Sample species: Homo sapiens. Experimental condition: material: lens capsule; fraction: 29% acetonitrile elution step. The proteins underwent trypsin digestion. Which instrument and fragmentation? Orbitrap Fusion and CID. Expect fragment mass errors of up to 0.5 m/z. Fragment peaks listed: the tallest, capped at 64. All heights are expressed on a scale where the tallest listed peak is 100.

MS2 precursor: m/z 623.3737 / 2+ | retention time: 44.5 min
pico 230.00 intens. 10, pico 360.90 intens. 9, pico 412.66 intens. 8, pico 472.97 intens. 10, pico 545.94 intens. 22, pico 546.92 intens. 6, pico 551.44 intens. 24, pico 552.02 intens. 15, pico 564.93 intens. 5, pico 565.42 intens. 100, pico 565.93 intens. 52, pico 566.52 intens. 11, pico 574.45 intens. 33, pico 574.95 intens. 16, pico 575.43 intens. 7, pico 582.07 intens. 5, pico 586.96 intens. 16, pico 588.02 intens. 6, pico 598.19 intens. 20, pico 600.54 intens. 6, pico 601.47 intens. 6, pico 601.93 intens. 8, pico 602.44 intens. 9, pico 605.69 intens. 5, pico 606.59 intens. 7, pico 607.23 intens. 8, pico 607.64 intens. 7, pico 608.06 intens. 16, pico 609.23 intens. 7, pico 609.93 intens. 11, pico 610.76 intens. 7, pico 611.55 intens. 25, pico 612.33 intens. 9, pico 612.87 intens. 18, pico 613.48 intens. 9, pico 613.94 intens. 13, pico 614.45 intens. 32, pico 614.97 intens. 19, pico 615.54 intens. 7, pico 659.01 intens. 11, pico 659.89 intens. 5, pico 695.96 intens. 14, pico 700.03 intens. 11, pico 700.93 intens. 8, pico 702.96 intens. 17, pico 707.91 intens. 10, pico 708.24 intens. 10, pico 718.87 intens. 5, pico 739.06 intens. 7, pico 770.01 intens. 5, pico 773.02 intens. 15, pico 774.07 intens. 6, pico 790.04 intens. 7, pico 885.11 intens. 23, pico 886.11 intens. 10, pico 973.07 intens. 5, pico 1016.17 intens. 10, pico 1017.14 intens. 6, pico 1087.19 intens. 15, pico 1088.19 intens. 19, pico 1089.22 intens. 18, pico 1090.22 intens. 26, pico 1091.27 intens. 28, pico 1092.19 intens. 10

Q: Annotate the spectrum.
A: y2 +K[TMT6plex]P (472.97), y3 +N (586.96), y4 +I (700.03), y6 +GQ (885.11), b1 +[TMT6plex]-M (360.90), b3 +GQ (545.94), b4 +I (659.01), b5 +N (773.02), b6++ +K[TMT6plex] (565.42), precursor-H2O++ (614.45), b3 M+1 (546.92), y3 M+1 (588.02), b4 M+1 (659.89), b5 M+1 (774.07), y6 M+1 (886.11)

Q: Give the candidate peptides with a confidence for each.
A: [TMT6plex]-MGQINK[TMT6plex]P
Match probability: 90%

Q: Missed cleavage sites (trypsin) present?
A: None present.

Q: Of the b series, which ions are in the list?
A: b1, b3, b4, b5 and b6.

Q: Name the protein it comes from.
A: Glia-derived nexin (SERPINE2, P07093), residues 392 to 398.